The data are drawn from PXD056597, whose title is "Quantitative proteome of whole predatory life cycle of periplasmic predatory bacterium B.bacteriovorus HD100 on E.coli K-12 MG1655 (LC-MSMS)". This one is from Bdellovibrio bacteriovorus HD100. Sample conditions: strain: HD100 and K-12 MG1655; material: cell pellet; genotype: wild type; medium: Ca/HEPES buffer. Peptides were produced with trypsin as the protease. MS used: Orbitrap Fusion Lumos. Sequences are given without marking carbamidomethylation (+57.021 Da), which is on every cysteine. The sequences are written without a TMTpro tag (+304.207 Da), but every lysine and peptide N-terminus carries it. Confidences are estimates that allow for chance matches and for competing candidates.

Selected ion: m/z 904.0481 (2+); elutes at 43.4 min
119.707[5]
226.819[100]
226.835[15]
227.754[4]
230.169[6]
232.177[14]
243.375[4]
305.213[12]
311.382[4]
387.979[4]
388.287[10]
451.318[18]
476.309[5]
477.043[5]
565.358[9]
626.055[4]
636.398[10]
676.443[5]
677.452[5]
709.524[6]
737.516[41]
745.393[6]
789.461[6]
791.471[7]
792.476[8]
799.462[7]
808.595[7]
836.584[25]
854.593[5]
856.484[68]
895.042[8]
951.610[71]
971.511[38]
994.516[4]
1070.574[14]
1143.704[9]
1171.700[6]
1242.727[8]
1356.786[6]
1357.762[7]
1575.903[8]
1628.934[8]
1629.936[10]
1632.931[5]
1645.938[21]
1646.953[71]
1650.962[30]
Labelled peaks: 451.318 (y1); 799.462 (y4); 856.484 (y5); 971.511 (y6); 836.584 (b2); 951.610 (b3); 1356.786 (b7); 808.595 (a2); 895.042 (p-18^2); 305.213 (whole tag)
Candidate: VKDGGYQK
Confidence in the match: 0.70
Competing matches: KVDGGYQK [0.15]
The peaks leave doubt about the order of one residue pair.
Neutral mass: 1806.082 Da